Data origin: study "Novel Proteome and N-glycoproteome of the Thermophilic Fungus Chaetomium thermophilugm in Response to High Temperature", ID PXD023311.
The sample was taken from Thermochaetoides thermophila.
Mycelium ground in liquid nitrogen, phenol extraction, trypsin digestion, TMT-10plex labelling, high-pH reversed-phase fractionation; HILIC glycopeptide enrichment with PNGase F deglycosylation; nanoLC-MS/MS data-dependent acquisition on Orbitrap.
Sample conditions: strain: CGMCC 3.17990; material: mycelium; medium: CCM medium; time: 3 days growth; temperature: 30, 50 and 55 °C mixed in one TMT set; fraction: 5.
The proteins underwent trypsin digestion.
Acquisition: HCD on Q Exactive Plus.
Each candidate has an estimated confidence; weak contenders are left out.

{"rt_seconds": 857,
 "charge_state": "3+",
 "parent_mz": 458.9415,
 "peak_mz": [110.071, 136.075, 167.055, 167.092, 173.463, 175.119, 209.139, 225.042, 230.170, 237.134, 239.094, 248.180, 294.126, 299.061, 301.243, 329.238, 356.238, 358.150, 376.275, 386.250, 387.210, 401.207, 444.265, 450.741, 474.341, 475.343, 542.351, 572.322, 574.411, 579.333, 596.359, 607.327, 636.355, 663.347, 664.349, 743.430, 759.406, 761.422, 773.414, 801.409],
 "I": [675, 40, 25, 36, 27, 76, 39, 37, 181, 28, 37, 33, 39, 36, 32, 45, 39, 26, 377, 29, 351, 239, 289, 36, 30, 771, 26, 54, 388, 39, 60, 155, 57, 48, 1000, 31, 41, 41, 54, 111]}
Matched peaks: 664.35 [b4] | 475.34 [y2] | 110.07 [imm. H] | 574.41 [y3] | 376.28 [y1] | 444.27 [b2] | 401.21 [b5^2] | 230.17 [whole tag] | 607.33 [b3] | 801.41 [b5] | 636.36 [a4] | 773.41 [a5] | 329.24 [b1] | 136.08 [imm. Y] | 356.24 [y4^2] | 209.14 [HV-28 internal] | 579.33 [a3] | 450.74 [b6^2] | 301.24 [a1] | 237.13 [HV internal] | 358.15 [YGH internal]
Possible identities:
1) (tmt)-VDYGHVVK(tmt) (confidence 99%)
Modified residues: a TMT 6/10/11-plex tag on the N-terminus and a TMT 6/10/11-plex tag on K8
Precursor error: -3.3 ppm
Intensity explained: 81%
Backbone bonds with an ion: 7 of 7
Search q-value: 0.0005
Protein match: Phospholipase (CTHT_0038480, G0S8L2)
Observed mass: 1373.803 Da